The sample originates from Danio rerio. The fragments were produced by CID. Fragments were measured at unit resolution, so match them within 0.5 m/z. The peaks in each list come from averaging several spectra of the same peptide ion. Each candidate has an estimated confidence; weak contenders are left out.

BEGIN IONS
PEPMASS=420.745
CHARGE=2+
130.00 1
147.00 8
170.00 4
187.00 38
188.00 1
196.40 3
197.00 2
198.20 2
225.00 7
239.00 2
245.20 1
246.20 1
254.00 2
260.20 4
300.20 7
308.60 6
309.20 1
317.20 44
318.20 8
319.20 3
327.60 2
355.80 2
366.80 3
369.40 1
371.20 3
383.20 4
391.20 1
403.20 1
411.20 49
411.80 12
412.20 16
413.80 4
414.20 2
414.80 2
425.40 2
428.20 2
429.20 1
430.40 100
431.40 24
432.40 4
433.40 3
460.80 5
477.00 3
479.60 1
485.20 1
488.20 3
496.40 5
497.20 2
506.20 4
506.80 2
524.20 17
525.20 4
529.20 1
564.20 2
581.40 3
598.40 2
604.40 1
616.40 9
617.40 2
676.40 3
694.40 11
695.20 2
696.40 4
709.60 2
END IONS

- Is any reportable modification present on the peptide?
  Yes. Modification list: cyclisation to pyroglutamate on E1.

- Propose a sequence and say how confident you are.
  E(-18.01)LGEIGLK (confident)

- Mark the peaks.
  y4 = 430.40, b4 = 411.20, y3 = 317.20, y4 isotope = 431.40, b5 = 524.20, p-H2O 2+ = 411.80, b7 = 694.40, y6 = 616.40, y1 = 147.00, b5-H2O = 506.20, a4 = 383.20, b5 isotope = 525.20, y2 = 260.20, b7-H2O = 676.40, b6 = 581.40, y6 isotope = 617.40

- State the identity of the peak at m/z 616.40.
  m/z: 616.40 | Ion: y6 | Description: the last 6 residues (GEIGLK), charge 1+

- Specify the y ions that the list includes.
  y1, y2, y3, y4 and y6.